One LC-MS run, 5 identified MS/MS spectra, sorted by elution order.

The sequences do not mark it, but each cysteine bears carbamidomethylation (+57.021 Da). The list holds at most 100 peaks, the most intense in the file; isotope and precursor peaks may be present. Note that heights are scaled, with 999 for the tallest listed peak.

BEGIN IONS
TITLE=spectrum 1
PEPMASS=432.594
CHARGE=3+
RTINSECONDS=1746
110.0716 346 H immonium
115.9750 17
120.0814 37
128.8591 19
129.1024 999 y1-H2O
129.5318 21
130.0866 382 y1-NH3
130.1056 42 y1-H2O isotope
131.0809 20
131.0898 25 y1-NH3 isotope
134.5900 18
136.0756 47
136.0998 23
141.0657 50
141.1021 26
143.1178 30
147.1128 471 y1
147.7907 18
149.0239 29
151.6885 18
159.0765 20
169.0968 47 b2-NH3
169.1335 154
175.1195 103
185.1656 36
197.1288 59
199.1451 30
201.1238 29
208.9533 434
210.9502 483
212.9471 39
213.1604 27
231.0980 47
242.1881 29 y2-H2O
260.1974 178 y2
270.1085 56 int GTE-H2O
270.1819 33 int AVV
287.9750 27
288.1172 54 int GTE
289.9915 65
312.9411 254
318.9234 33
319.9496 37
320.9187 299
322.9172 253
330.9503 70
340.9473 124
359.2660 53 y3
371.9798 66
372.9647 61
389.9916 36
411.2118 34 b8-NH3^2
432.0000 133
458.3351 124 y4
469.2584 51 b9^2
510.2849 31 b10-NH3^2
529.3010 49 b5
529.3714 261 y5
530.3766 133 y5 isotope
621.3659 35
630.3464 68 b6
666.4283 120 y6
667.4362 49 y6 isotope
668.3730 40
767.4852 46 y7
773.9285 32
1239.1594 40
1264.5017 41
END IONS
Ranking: {"KGTEITHAVVIK": "99%"}
Modifications: none; Intensity explained: 51%; Cleavages seen: 7 of 11; Order not shown by the fragments: K1-I5

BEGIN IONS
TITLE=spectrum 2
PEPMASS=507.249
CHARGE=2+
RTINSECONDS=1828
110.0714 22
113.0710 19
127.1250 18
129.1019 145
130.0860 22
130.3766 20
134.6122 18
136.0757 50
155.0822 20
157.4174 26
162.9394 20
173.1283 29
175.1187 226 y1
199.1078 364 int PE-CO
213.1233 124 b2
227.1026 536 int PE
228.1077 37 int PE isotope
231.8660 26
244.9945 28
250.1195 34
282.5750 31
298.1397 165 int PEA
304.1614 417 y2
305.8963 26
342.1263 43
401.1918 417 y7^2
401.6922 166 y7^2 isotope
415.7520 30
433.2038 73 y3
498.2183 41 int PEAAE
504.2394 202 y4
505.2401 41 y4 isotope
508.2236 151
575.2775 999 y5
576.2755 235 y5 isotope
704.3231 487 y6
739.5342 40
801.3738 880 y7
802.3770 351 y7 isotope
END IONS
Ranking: {"(ac)-AVPEAAEER": "99%"}
Modifications: acetylation on the N-terminus; Intensity explained: 88%; Cleavages seen: 7 of 8; Order not shown by the fragments: A1-V2

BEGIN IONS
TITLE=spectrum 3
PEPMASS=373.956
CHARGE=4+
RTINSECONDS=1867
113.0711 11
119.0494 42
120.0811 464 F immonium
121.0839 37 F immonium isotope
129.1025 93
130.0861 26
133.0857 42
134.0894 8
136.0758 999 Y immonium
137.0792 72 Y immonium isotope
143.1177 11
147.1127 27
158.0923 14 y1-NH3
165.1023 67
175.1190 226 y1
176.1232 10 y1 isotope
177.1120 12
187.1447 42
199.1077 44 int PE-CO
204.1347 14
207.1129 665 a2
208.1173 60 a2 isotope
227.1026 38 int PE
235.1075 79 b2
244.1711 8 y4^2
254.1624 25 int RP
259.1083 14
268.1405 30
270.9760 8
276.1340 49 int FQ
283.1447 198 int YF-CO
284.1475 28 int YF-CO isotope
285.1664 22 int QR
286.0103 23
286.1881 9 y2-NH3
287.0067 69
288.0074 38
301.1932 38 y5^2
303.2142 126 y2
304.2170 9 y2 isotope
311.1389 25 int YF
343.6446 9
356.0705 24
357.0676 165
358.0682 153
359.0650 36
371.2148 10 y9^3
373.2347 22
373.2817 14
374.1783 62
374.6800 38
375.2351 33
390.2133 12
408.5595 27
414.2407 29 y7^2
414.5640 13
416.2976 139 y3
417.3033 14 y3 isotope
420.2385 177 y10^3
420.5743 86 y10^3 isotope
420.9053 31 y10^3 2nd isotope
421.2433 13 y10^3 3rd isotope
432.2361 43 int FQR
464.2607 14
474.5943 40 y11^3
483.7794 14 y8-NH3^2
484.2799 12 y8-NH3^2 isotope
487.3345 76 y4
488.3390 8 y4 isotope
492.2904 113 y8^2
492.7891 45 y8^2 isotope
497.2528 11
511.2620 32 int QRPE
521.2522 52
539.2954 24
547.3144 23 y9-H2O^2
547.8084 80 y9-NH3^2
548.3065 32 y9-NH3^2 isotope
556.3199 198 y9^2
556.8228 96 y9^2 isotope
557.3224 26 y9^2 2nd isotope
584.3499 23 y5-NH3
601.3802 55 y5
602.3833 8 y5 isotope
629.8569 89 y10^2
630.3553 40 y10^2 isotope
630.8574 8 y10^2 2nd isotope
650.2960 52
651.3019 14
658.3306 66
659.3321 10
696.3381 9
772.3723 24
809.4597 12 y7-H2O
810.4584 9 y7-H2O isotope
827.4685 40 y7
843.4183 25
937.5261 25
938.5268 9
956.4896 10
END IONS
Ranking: {"AYFQRPENALKR": "99%"}
Modifications: none; Intensity explained: 76%; Cleavages seen: 10 of 11; Order not shown by the fragments: P6-E7

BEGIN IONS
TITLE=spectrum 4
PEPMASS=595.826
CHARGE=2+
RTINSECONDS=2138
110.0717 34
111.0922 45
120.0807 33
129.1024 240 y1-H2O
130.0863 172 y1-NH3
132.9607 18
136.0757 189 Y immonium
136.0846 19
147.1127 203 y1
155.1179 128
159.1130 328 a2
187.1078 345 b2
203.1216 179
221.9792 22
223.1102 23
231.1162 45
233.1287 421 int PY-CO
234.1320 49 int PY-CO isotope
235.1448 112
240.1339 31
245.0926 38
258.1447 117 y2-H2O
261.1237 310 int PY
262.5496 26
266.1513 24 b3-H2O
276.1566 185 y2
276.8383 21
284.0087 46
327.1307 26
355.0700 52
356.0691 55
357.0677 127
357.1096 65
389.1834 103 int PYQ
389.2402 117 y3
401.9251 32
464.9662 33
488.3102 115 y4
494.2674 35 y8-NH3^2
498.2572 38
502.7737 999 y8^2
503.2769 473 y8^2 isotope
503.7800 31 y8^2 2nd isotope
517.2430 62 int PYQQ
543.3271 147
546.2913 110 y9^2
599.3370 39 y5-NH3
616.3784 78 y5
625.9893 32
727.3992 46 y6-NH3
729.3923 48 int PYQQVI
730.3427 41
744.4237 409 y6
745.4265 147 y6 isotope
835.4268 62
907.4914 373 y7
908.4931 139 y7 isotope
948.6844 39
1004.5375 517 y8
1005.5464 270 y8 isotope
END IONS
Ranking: {"VSPYQQVIEK": "99%"}
Modifications: none; Intensity explained: 81%; Cleavages seen: 9 of 9; Order not shown by the fragments: none

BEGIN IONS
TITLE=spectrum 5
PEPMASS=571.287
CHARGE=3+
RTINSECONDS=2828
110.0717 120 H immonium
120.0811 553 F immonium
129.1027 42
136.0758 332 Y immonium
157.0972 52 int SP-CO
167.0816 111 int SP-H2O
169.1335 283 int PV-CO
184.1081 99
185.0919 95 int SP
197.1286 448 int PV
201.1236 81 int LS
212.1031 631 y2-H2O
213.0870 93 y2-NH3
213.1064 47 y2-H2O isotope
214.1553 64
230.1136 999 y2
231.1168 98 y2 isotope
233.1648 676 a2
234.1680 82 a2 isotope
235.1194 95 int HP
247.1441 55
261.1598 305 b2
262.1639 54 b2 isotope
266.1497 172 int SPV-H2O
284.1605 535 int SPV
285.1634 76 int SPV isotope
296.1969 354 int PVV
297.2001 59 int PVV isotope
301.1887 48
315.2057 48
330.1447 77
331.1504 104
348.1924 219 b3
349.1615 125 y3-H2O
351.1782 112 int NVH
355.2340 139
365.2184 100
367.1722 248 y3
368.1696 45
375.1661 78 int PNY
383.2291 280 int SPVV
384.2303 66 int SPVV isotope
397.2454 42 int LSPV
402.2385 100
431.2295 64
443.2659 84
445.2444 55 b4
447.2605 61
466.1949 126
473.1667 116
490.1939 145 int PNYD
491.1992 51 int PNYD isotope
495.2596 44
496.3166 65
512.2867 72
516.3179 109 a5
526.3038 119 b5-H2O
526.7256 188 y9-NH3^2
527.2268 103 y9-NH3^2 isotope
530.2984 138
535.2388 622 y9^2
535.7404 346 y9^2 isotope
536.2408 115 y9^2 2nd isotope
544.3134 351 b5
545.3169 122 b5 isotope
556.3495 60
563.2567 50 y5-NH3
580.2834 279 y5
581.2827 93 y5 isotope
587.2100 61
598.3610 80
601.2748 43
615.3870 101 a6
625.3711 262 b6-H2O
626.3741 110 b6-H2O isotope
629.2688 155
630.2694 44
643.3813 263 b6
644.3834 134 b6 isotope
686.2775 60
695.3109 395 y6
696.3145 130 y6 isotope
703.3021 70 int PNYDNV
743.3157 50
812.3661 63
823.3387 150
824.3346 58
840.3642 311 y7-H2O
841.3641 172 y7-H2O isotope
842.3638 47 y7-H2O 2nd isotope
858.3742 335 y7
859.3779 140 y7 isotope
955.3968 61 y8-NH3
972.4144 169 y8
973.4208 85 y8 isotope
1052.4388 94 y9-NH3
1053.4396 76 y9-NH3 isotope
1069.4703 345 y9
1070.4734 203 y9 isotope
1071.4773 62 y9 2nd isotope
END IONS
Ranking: {"FLSPVVPNYDNVHPN": "99%"}
Modifications: none; Intensity explained: 85%; Cleavages seen: 11 of 14; Order not shown by the fragments: F1-L2, N11-V12, P14-N15

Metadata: The sample was sourced from Homo sapiens. Fragmentation technique: HCD.